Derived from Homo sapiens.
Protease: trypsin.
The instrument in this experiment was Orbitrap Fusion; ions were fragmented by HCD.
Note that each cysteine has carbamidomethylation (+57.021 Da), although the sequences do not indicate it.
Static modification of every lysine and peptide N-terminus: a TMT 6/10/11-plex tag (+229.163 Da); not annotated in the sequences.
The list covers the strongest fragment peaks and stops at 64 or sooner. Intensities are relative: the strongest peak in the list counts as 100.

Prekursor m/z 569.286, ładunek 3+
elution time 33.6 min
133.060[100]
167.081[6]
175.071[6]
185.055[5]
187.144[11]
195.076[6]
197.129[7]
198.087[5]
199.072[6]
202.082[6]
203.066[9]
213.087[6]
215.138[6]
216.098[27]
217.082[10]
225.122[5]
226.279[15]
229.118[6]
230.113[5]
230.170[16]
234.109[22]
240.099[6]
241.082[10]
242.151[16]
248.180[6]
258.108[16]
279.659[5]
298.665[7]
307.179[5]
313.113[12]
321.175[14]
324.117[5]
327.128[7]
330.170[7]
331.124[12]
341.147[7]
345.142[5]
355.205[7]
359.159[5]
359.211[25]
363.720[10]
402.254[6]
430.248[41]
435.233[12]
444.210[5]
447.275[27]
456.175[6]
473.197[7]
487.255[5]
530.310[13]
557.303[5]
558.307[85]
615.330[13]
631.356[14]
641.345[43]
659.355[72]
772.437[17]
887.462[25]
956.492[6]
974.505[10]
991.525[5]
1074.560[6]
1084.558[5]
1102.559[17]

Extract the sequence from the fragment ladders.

Precursor neutral mass is 1704.836 Da (m/z 569.286, charge state 3+).

With a proton (1.007) as the starting point, the b ladder from the N-terminus reads:
b1 359.211: +358.204 = E with the terminal +229.16
b2 430.248: +71.037 = A
b3 558.307: +128.059 = Q
b4 659.355: +101.048 = T
b5 772.437: +113.082 = L/I
b6 887.462: +115.025 = D
b7 974.505: +87.043 = S
b8 1102.559: +128.054 = Q
Taking water and the last b ion from MH+ leaves 585.27 = a gap of unknown composition

Sequence with mass gaps: EAQTLDSQ<585.27>. Leu and Ile weigh the same, so both are written L.

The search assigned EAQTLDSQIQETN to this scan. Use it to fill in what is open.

585.27 Da is IQETN, whose residues add up to 585.276.
The whole peptide comes to 1704.837 Da, against 1704.836 measured.

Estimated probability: 99%
Peak assignments: y1 (133.060); int(DS-CO) (175.071); int(DS-H2O) (185.055); int(TL-CO) (187.144); int(TL-H2O) (197.129); int(DS) (203.066); int(TL) (215.138); y2-H2O (216.098); y2-NH3 (217.082); int(LD) (229.118); int(QT) (230.113); intact tag (230.170); y2 (234.109); int(QE-H2O) (240.099); int(QI) (242.151); int(QE) (258.108); int(DSQ-H2O) (313.113); int(DSQ) (331.124); y3-H2O (345.142); b1 (359.211); a2 (402.254); b2 (430.248); int(LDSQ) (444.210); y4-H2O (473.197); a3 (530.310); b3 (558.307); a4 (631.356); b4-H2O (641.345); b4 (659.355); b5 (772.437); b6 (887.462); b7-H2O (956.492); b7 (974.505); a8 (1074.560); b8 (1102.559)